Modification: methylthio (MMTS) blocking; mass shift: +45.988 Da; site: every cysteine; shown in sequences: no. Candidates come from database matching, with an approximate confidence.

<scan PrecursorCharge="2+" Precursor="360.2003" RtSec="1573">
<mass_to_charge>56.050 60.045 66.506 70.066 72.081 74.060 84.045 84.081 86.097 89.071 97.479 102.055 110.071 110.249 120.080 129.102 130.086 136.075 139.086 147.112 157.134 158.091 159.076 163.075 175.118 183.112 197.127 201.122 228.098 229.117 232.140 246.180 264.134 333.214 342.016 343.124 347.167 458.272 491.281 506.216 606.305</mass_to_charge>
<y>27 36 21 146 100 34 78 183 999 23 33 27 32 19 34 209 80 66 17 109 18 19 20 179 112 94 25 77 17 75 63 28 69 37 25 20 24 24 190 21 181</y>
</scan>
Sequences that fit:
- LDSASVK | 0.98
Modifications: none | Elemental formula: C30H54N8O12 | Calculated monoisotopic mass: 718.3861 Da | Precursor mass error: -0.1 ppm | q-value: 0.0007 | Protein: U3 small nucleolar RNA-associated protein 6 (UTP6, Q02354) | Stretches of unproven order: S3-A4
Annotation: y1 = 147.112, y2 = 246.180, y3 = 333.214, y5 = 491.281, y6 = 606.305, b2 = 229.117, y1-H2O = 129.102, y1-NH3 = 130.086, a2 = 201.122, int(SA) = 159.076, Imm-S = 60.045, Imm-V = 72.081, Imm-K-NH3 = 84.081, Imm-L/I = 86.097

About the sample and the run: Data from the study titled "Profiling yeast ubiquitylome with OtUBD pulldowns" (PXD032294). Organism(s): Saccharomyces cerevisiae. Protein digestion was performed with trypsin. MS instrument: Q Exactive.